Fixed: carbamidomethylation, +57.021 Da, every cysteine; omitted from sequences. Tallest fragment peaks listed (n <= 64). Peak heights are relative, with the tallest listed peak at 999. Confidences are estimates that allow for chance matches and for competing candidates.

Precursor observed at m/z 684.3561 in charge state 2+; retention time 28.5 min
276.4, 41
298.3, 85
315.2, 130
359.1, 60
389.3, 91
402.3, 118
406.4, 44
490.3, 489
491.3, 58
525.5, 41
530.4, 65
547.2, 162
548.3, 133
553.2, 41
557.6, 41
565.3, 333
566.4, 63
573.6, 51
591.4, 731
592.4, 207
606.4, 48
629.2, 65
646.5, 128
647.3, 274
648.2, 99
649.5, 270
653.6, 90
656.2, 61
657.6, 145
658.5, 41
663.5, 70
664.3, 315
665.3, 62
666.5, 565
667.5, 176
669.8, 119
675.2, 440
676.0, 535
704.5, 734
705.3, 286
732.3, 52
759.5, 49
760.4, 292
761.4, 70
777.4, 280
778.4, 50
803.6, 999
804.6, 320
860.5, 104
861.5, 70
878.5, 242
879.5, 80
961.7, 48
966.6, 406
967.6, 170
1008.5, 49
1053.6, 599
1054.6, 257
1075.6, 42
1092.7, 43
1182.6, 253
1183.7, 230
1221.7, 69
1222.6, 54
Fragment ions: y2 at 276.4; b3 at 315.2; y3 at 389.3; b4 or y7++ at 402.3; y4 at 490.3; y4 isotope at 491.3; b5-H2O at 547.2; b5 at 565.3; b5 isotope at 566.4; y5 at 591.4; y5 isotope at 592.4; b6-NH3 at 647.3; b6-NH3 isotope at 648.2; b6 at 664.3; b6 isotope at 665.3; precursor-H2O++ at 675.2; y6 at 704.5; y6 isotope at 705.3; b7-H2O at 759.5; b7-NH3 at 760.4; b7-NH3 isotope at 761.4; b7 at 777.4; b7 isotope at 778.4; y7 at 803.6; y7 isotope at 804.6; b8-H2O at 860.5; b8 at 878.5; b8 isotope at 879.5; b9-H2O at 961.7; y8 at 966.6; y8 isotope at 967.6; y9 at 1053.6; y9 isotope at 1054.6; b10-NH3 at 1075.6; b10 at 1092.7; y10 at 1182.6; y10 isotope at 1183.7; b11 at 1221.7; b11 isotope at 1222.6
Best candidate: ANESYVITTLEK, secure, 99%
Modified residues: none
Mass error: -0.3 ppm
Share of listed intensity explained: 75%
Bond coverage: 10 of 11

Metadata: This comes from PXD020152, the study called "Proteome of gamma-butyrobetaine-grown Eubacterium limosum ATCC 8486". Species: Eubacterium limosum. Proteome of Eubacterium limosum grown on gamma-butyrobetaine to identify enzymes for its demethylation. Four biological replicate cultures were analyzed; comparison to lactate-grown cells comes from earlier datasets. Conditions of this sample: strain: ATCC 8486; genome: CP019962.1; material: cells; treatment: gamma-butyrobetaine as growth substrate; dose: 50 mM; medium: defined anaerobic low salt medium. Proteolysis was carried out with trypsin. Instrument for these spectra: Orbitrap Fusion. Fragment m/z values are accurate only to about 0.5.